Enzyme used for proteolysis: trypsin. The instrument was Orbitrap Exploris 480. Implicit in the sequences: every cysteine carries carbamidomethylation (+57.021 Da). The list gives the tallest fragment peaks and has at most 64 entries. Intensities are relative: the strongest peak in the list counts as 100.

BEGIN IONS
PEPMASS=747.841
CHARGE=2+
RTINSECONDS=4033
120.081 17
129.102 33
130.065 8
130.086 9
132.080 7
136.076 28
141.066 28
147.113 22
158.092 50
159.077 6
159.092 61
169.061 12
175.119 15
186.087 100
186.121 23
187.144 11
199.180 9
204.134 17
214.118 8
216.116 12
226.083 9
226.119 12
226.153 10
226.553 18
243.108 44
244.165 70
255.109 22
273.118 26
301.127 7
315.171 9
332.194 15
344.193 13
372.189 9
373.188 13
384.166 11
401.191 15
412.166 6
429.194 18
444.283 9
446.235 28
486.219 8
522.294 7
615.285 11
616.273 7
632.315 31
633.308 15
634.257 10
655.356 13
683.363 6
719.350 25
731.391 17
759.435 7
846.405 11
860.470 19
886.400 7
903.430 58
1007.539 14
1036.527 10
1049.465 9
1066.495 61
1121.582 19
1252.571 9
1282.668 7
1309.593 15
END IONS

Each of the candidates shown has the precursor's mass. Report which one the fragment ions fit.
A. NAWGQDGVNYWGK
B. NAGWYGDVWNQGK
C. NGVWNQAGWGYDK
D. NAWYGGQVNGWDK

Final answer: B, NAGWYGDVWNQGK. b and y ions matched: 6 for A, 13 for B, 1 for C and 5 for D.

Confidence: firm
Peak annotations: {"b2": 186.09, "y9": 1066.50, "W immonium": 159.09, "y8": 903.43, "a2": 158.09, "b3": 243.11, "y1-H2O": 129.10, "y5": 632.32, "Y immonium": 136.08, "y4": 446.24, "y1": 147.11, "y6": 731.39, "y2": 204.13, "y3": 332.19, "y11": 1309.59, "b2-NH3": 169.06, "y7": 846.41, "y5-NH3": 615.29, "y10": 1252.57, "b3-NH3": 226.08, "y1-NH3": 130.09, "y8-NH3": 886.40, "int WN": 301.13, "b4-NH3": 412.17}